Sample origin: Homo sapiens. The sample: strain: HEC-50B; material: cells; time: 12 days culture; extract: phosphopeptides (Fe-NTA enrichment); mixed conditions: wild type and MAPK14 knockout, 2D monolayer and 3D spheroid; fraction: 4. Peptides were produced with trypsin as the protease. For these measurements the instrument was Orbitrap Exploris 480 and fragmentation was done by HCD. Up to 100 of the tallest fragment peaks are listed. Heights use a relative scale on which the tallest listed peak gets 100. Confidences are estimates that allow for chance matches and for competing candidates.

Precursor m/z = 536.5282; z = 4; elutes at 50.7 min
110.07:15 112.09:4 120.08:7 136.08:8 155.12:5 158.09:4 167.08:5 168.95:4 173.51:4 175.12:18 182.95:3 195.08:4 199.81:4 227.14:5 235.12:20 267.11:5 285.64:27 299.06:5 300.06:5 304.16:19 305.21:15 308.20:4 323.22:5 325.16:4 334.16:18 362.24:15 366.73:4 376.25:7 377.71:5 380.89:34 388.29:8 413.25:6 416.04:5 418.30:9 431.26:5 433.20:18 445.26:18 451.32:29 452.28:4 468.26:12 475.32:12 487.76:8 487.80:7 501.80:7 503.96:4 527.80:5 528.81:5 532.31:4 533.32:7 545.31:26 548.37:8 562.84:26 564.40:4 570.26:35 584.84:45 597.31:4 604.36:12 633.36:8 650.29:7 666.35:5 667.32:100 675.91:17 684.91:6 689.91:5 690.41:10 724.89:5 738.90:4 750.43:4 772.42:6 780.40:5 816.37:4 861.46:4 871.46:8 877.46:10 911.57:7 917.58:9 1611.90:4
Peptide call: [TMTpro]-GLEERLS[Phospho]PPLPHEER
Certainty: very high
Modifications: a TMTpro tag on the N-terminus and phosphorylation on S7 | Molecular formula: C84[13C]7H149N24[15N]2O31P | Matched intensity: 55% | Backbone bonds with an ion: 13 of 14 | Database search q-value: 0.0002 | Residues whose order the peaks leave open: E4-R5
Assignments: 175.12 y1 +R | 304.16 y2 +E | 433.20 y3 +E | 570.26 y4 +H | 285.64 y4++ | 667.32 y5 +P | 334.16 y5++ | 780.40 y6 +L | 877.46 y7 +P | 487.76 y8++ +P | 362.24 b1 +[TMTpro]-G | 475.32 b2 +L | 604.36 b3 +E | 445.26 b5++ +ER | 501.80 b6++ +L | 738.90 b10++ | 158.09 y1-NH3 | 650.29 y5-NH3 | 325.16 y5-H2O++ | 584.84 b8-H3PO4++ | 633.36 b9-H3PO4++ | 689.91 b10-H3PO4++ | 235.12 int PH | 267.11 int HE | 308.20 int PPL | 110.07 imm(H) | 112.09 imm(R-NH3) | 305.21 whole tag